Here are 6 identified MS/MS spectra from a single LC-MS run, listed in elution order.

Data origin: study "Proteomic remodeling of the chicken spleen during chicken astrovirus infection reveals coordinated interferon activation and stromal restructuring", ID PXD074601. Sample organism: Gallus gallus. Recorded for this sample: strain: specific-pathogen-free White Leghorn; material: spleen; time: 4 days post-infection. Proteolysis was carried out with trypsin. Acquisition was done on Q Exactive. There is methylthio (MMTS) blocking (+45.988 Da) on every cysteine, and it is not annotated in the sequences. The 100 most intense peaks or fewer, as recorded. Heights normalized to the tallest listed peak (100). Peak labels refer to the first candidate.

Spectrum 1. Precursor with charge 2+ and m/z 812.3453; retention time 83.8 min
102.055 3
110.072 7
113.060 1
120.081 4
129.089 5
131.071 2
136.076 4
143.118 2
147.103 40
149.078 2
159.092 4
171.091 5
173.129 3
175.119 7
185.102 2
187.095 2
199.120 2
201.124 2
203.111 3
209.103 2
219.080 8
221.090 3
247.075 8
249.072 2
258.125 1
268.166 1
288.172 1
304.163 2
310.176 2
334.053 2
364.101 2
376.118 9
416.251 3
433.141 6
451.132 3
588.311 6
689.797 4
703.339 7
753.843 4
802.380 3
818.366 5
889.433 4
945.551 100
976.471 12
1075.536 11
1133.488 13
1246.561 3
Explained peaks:
175.119 y1+
304.163 y2+
818.366 y6+
1133.488 y8+
1246.561 y9+
247.075 b2+
376.118 b3+
219.080 a2+
102.055 immonium E
159.092 immonium W
Assignment: DMELWEQQEEER via the M+2 peak
Probability: 0.99
Modified residues: none
Molecular formula: C67H100N18O27S
Bonds covered: 6 of 11
Taxon: Gallus gallus
Measured neutral mass: 1622.676 Da (M+2 peak)

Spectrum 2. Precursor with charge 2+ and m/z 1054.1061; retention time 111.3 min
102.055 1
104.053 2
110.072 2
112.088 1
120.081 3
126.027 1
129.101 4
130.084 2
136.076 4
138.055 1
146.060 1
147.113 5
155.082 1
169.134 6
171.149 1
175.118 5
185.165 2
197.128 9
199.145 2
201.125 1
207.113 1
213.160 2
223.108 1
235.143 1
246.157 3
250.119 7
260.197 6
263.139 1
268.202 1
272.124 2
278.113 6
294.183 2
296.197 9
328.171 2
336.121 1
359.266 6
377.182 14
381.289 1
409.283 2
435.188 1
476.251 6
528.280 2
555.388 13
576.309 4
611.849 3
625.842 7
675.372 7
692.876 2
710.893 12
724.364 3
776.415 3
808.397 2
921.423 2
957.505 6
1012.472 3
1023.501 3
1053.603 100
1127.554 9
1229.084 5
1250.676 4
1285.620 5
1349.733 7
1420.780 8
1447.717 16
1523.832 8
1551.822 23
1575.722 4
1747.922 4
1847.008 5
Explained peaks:
147.113 y1+
260.197 y2+
359.266 y3+
555.388 y5+
528.280 b4+
957.505 b9+
576.309 b11++
1250.676 b12+
625.842 b12++
1349.733 b13+
675.372 b13++
1420.780 b14+
710.893 b14++
1551.822 b15+
776.415 b15++
1847.008 b18+
129.101 y1-H2O+
1523.832 a15+
1053.603 prec++
155.082 int GP
169.134 int PV-CO
171.149 int VV-CO
185.165 int VI-CO
197.128 int PV
199.145 int VV
213.160 int VI
294.183 int PPV
296.197 int PVV
328.171 int MPV
409.283 int PVVI
102.055 immonium E
104.053 immonium M
112.088 immonium R-NH3
Assignment: IREELASTGPPVVAMPVVIK via the M+1 peak
Probability: 0.99
Modified residues: none
Molecular formula: C95H164N24O27S
Bonds covered: 10 of 19
Measured neutral mass: 2106.198 Da (M+1 peak)

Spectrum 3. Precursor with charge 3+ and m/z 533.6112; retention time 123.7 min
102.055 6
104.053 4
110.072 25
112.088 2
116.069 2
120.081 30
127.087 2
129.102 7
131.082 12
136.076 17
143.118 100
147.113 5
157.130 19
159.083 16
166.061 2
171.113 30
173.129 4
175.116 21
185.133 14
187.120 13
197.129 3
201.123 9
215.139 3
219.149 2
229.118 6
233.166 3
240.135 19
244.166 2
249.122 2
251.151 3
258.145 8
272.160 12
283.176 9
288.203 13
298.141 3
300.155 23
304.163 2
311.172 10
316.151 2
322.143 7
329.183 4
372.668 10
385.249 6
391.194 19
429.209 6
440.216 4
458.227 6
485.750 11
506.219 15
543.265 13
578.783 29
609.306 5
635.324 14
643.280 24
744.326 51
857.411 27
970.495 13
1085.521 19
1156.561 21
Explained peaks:
304.163 y2+
391.194 y3+
506.219 y4+
643.280 y5+
322.143 y5++
744.326 y6+
372.668 y6++
857.411 y7+
429.209 y7++
970.495 y8+
485.750 y8++
1085.521 y9+
543.265 y9++
1156.561 y10+
578.783 y10++
635.324 y11++
171.113 b2+
258.145 b3+
329.183 b4+
240.135 b3-H2O+
311.172 b4-H2O+
143.118 a2+
173.129 int LS-CO
197.129 int LT-H2O
201.123 int LS
215.139 int LT
229.118 int DL
272.160 int LSA
300.155 int IAD
102.055 immonium E
110.072 immonium H
112.088 immonium R-NH3
Assignment: GLSAIADLLTHDSER via the M+1 peak
Probability: 0.99
Modified residues: none
Molecular formula: C67H112N20O25
Bonds covered: 12 of 14
Taxon: Gallus gallus
Measured neutral mass: 1597.812 Da (M+1 peak)

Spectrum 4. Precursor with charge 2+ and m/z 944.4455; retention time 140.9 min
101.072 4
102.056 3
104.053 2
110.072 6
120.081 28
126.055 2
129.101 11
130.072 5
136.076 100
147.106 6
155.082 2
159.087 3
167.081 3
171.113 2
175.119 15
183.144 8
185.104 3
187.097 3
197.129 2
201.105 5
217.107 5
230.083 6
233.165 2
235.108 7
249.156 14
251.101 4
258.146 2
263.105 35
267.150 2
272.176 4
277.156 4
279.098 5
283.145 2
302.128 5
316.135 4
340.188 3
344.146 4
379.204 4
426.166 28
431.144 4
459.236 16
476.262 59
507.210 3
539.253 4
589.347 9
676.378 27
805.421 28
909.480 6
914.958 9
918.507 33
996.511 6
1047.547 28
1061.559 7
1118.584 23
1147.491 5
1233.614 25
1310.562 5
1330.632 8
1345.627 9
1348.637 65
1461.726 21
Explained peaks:
175.119 y1+
476.262 y4+
589.347 y5+
676.378 y6+
805.421 y7+
918.507 y8+
1047.547 y9+
1118.584 y10+
1233.614 y11+
1348.637 y12+
1461.726 y13+
263.105 b2+
426.166 b3+
539.253 b4+
459.236 y4-NH3+
1330.632 y12-H2O+
235.108 a2+
155.082 int PG
251.101 int DY-CO
277.156 int YI
279.098 int DY
344.146 int IDD
431.144 int DDAE
507.210 int DYID
102.056 immonium E
120.081 immonium F
136.076 immonium Y
Assignment: FDYIDDAELESLPGFR via the M+1 peak
Probability: 0.99
Modified residues: none
Molecular formula: C86H123N19O29
Bonds covered: 12 of 15
Taxon: Gallus gallus
Measured neutral mass: 1886.876 Da (M+1 peak)

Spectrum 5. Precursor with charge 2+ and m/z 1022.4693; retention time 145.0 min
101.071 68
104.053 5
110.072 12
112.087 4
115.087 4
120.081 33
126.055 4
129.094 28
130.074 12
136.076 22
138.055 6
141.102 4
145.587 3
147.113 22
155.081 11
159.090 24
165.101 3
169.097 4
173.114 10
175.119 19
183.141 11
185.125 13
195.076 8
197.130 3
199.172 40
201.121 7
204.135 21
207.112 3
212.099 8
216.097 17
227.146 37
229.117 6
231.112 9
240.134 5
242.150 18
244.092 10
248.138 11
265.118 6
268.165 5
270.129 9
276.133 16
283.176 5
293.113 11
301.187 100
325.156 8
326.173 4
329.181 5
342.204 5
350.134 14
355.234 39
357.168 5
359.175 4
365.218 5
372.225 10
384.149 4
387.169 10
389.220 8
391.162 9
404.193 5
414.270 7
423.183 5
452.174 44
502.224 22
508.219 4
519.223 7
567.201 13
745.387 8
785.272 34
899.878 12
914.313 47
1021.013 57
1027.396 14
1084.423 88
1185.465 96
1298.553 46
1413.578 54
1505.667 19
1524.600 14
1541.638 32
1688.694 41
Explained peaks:
175.119 y1+
452.174 y3+
567.201 y4+
785.272 y6+
914.313 y7+
1027.396 y8+
1084.423 y9+
1185.465 y10+
1298.553 y11+
1413.578 y12+
1541.638 y13+
1688.694 y14+
355.234 b3+
745.387 b6+
1524.600 y13-NH3+
899.878 y15-H2O++
201.121 int DL-CO
216.097 int QD-CO
229.117 int DL
242.150 int LQ
244.092 int QD
248.138 int QF-CO
276.133 int QF
389.220 int LQF
391.162 int FQD
404.193 int QFQ
519.223 int QFQD
101.071 immonium Q
104.053 immonium M
112.087 immonium R-NH3
120.081 immonium F
Assignment: LLQFQDLTGIESMDQCR via the M+1 peak
Probability: 0.99
Modified residues: only the fixed ones
Molecular formula: C85H139N23O29S3
Bonds covered: 12 of 16
Taxon: Gallus gallus
Measured neutral mass: 2042.924 Da (M+1 peak)

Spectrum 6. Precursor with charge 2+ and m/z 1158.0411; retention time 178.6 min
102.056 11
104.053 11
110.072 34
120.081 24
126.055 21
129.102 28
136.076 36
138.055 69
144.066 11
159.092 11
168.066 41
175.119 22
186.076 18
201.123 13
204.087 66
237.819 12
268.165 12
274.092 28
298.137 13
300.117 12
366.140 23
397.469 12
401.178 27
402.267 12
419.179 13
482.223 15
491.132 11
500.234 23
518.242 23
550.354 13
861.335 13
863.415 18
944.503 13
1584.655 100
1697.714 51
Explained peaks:
175.119 y1+
863.415 y8+
1584.655 y14+
419.179 b4+
518.242 b5+
300.117 b3-H2O+
500.234 b5-H2O+
102.056 immonium E
136.076 immonium Y
Assignment: TTDTVVLGEYDQETASSDVQR via the M+1 peak
Probability: 0.90
Modified residues: none
Molecular formula: C95H152N26O41
Bonds covered: 5 of 20
Taxon: Gallus gallus
Measured neutral mass: 2314.068 Da (M+1 peak)